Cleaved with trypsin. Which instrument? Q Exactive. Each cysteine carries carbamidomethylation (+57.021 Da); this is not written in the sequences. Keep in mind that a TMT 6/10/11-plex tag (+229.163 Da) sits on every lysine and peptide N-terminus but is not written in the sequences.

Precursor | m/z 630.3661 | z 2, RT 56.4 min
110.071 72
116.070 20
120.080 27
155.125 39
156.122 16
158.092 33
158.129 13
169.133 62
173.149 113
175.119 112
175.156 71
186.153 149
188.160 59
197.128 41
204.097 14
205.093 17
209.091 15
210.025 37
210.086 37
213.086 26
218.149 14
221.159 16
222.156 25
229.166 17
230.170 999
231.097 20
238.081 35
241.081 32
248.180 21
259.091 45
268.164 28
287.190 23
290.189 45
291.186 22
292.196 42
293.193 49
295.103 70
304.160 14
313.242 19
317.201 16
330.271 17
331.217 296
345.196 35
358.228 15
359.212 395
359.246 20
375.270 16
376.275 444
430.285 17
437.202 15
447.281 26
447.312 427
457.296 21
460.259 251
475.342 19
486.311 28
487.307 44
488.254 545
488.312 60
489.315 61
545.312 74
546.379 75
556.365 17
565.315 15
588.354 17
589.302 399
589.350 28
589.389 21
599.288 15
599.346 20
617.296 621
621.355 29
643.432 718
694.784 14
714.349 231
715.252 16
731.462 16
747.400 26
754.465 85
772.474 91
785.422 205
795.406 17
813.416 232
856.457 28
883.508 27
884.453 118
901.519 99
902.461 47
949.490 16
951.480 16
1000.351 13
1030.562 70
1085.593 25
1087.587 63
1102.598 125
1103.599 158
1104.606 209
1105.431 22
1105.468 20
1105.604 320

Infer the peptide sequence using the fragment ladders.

The neutral mass is 1258.718 Da for the 2+ precursor at m/z 630.3661.

Here is the y series, read from the C-terminus and starting from water plus a proton (19.018):
y1 376.275: +357.257 = K(+229.16)
y2 447.312: +71.037 = A
y3 546.379: +99.067 = V
y4 643.432: +97.053 = P
y5 772.474: +129.042 = E
y6 901.519: +129.045 = E
Last y ion to whole peptide (MH+): 358.21 = E with the terminal +229.16

For the b series, read from the N-terminus and start from a proton (1.007):
b1 359.212: +358.205 = E with the terminal +229.16
b2 488.254: +129.042 = E
b3 617.296: +129.042 = E
b4 714.349: +97.053 = P
b5 813.416: +99.067 = V
b6 884.453: +71.037 = A
From the end of the b ladder to the whole peptide (MH+, less water): 357.26 = K(+229.16)

Answer: the peptide is EEEPVAK, with calculated mass 1258.717 Da.

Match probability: 99%
Annotated peaks:
ion	m/z
int(PV-CO)	169.133
int(PV)	197.128
cleaved tag	230.170
int(EE-CO)	231.097
int(EE-H2O)	241.081
int(EE)	259.091
int(PVA)	268.164
a1	331.217
b1	359.212
y1-NH3	359.246
y1	376.275
y2-NH3	430.285
y2	447.312
a2	460.259
b2	488.254
y3	546.379
a3	589.302
b3-H2O	599.288
b3	617.296
precursor-H2O++	621.355
y4	643.432
b4	714.349
y5-H2O	754.465
y5	772.474
a5	785.422
b5-H2O	795.406
b5	813.416
a6	856.457
y6-H2O	883.508
b6	884.453
y6	901.519